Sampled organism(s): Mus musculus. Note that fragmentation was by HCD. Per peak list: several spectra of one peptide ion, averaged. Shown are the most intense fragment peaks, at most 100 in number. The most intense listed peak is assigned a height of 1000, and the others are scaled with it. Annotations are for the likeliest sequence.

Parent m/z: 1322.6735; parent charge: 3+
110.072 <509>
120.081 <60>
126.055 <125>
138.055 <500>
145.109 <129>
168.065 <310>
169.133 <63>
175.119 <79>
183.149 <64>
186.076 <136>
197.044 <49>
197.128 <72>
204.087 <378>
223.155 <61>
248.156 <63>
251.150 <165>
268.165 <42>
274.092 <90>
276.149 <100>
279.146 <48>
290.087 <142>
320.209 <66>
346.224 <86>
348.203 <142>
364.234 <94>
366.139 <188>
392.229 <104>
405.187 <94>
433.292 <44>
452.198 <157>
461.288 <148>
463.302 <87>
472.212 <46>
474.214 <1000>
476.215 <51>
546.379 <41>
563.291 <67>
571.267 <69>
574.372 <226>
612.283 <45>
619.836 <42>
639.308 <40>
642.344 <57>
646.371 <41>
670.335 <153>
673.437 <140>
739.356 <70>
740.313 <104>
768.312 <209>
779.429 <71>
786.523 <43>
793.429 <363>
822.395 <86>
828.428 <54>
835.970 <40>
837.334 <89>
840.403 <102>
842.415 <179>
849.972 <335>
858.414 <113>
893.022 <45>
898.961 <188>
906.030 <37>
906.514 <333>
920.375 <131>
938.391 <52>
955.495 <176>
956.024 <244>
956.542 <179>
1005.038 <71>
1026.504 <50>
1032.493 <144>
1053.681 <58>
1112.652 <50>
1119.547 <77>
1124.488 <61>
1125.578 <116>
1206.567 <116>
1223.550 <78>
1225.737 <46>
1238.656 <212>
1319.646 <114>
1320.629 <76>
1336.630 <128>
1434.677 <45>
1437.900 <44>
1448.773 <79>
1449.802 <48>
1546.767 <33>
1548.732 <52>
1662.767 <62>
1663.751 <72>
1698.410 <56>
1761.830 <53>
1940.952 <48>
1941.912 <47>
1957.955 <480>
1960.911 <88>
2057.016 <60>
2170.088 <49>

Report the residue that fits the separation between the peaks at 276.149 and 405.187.
For a gap of 129.038, the match is glutamate (E), with residue mass 129.043.

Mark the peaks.
y1 +R 175.119
y5 646.371
y8 +PC[+57.0215]E 1032.493
y9 +S 1119.547
y10 +S 1206.567
y11 +I 1319.646
y12 +D 1434.677
y13 +N 1548.732
y14 +N 1662.767
y15 +V 1761.830
y17 +PV 1957.955
y18 +V 2057.016
y19 +L 2170.088
b1 +[+144.1021]-M 276.149
b2 +E 405.187
b5 +S[+79.9663]PV 768.312
b9 1124.488
b10 +V 1223.550
b11 +L 1336.630
b13 +PL 1546.767
b14++ +H 842.415
b15++ +L 898.961
b16++ +L 955.495
b17++ +V 1005.038
y4-NH3++ 251.150
y17-NH3 1940.952
b3-H3PO4 474.214
b4-H3PO4 571.267
b5-H3PO4 670.335
b6-H2O 837.334
b7-H3PO4 858.414
b7-H2O 938.391
b9-H3PO4 1026.504
b10-H3PO4 1125.578
b11-H3PO4 1238.656
b13-H3PO4 1448.773
b14-H3PO4++ 793.429
b15-H3PO4++ 849.972
b16-H3PO4++ 906.514
a1 248.156
a5 740.313
internal-PV-CO 169.133
internal-PV 197.128
internal-PAV 268.165
internal-PLH 348.203
internal-LHL 364.234
internal-LPLH 461.288
internal-HLLV 463.302
internal-PLHLL 574.372
internal-PVVNND 639.308
internal-PLHLLV 673.437
imm H 110.072
intact tag 145.109
y11 M+1 1320.629
y14 M+1 1663.751

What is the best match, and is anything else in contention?
[+144.1021]-MES[+79.9663]PVSTPAVLPLHLLVPVVNNDISSPC[+57.0215]EQIMVR (confident)

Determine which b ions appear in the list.
b1, b2, b5, b9, b10, b11, b13, b14, b15, b16 and b17.

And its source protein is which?
Zinc finger protein 609 (Znf609, Q8BZ47), residues 250 to 283.

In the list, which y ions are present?
y1, y5, y8, y9, y10, y11, y12, y13, y14, y15, y17, y18 and y19.

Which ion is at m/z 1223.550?
The peak at m/z 1223.550 comes from b10, that is, the first 10 residues (MESPVSTPAV), charge 1+.